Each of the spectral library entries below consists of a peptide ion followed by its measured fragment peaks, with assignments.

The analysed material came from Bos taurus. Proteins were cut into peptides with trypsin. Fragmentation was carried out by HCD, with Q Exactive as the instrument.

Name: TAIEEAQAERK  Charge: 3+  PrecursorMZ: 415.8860
[145.097:100] a(2)
[157.134:20]
[173.092:41] b(2)
[173.128:13]
[175.119:25]
[193.097:11]
[201.124:14]
[215.139:33] int(IE-CO)
[216.034:45]
[243.133:34] int(IE)
[259.093:11] int(EE)
[262.151:15]
[303.213:11] y(2)
[303.981:11]
[345.486:15]
[345.822:19]
[351.698:12] y(6)^2
[375.234:16]
[398.170:10]
[398.671:19]
[403.228:10]
[407.214:16] y(7)-H2O^2
[419.184:10]
[432.256:13] y(3)
[463.198:16]
[463.695:20]
[471.736:25] y(8)-H2O^2
[480.740:43] y(8)^2
[503.296:32] y(4)
[537.283:71] y(9)^2
[572.804:21] y(10)^2
[595.319:16]
[596.320:16]
[614.322:11] y(5)-NH3
[631.352:25] y(5)
[632.340:17]
[702.391:38] y(6)
[733.373:20]
[831.434:39] y(7)
[960.471:29] y(8)
ID confidence: 99%